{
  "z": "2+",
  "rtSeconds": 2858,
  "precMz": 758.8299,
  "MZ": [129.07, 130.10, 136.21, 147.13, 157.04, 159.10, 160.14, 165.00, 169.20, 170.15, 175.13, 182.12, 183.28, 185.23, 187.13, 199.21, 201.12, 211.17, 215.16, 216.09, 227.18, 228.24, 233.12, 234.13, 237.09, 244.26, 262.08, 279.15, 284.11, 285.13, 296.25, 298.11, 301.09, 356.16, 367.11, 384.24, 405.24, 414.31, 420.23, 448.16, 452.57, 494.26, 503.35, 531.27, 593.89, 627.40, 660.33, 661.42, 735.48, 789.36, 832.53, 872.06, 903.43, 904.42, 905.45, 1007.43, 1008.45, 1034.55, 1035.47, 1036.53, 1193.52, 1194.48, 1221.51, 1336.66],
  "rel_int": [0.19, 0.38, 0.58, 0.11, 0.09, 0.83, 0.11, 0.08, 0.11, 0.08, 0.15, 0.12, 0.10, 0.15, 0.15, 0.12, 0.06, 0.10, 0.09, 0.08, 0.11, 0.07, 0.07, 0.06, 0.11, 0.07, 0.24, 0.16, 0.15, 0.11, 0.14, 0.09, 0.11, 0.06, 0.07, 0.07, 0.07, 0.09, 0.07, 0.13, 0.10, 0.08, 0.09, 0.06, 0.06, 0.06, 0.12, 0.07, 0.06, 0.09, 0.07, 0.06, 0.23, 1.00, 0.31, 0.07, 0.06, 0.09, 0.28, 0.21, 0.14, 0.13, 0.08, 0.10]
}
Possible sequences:
1. IRNFEEDMWNY 0.99
Formula: C68H93N17O21S | Calculated monoisotopic mass: 1515.6453 Da | Bonds covered: 8 of 10 | Residues the ladder does not order: I1-N3
Explained peaks:
* 182.12 = y1
* 296.25 = y2
* 384.24 = b3
* 531.27 = b4
* 660.33 = b5
* 789.36 = b6
* 904.42 = b7
* 1035.47 = b8
* 1221.51 = b9
* 279.15 = y2-NH3
* 367.11 = b3-NH3
* 356.16 = a3
* 503.35 = a4
* 1007.43 = a8
* 1193.52 = a9
* 136.21 = imm. Y
* 159.10 = imm. W
* 661.42 = b5 13C
* 905.45 = b7 13C
* 1036.53 = b8 13C

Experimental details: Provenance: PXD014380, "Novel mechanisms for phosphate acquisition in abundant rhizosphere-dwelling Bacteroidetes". Derived from Flavobacterium sp. 316. Recorded for this sample: strain: DSM2064 (UW101); treatment: phosphate replete; dose: 1.4 mM KH2PO4; medium: Minimal A medium with glucose. Digestion: trypsin. The experiment used Orbitrap Fusion ETD as its mass spectrometer. MS2 resolution: low (0.5 m/z tolerance).